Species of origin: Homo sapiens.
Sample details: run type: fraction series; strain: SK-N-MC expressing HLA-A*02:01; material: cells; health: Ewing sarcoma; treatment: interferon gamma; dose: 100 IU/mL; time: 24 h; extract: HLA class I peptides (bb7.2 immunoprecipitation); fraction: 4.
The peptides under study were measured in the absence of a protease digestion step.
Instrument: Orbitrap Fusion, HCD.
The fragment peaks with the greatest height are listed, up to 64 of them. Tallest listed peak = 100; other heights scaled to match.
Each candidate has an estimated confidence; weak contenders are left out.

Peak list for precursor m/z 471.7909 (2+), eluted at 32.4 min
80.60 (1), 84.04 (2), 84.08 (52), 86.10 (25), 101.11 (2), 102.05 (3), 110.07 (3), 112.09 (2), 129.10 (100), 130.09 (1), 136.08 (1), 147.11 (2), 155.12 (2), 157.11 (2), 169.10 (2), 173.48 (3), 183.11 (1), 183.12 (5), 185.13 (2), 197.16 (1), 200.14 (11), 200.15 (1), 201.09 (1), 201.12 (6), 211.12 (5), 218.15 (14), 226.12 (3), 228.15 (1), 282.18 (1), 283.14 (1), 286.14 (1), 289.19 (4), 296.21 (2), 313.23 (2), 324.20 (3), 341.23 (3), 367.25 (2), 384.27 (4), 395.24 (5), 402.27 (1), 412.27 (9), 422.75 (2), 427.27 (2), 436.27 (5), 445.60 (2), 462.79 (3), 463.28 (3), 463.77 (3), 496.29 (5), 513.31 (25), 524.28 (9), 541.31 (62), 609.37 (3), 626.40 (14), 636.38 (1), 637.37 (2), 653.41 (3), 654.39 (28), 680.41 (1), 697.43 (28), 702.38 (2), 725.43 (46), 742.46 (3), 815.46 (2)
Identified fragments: 218.15 y2, 289.19 y3, 402.27 y4, 228.15 b2, 341.23 b3, 412.27 b4, 541.31 b5, 654.39 b6, 725.43 b7, 427.27 b8++, 200.14 y2-H2O, 201.12 y2-NH3, 211.12 b2-NH3, 324.20 b3-NH3, 395.24 b4-NH3, 524.28 b5-NH3, 636.38 b6-H2O, 637.37 b6-NH3, 200.15 a2, 313.23 a3, 384.27 a4, 513.31 a5, 626.40 a6, 697.43 a7, 462.79 parent-H2O++, 463.28 parent-NH3++, 185.13 AL internal, 201.09 AE internal, 84.04 imm E-H2O, 84.08 imm K-NH3, 86.10 imm L/I, 101.11 imm K, 102.05 imm E, 112.09 imm R-NH3
Assignment: RALAEIAKA (prob. 99%)
Mods: none
Formula: C41H75N13O12
Theoretical neutral mass: 941.5658 Da
Intensity explained: 70%
Bonds covered: 7 of 8
Taxon: Homo sapiens
Neutral mass: 941.567 Da
Order taken from the database: R1-A2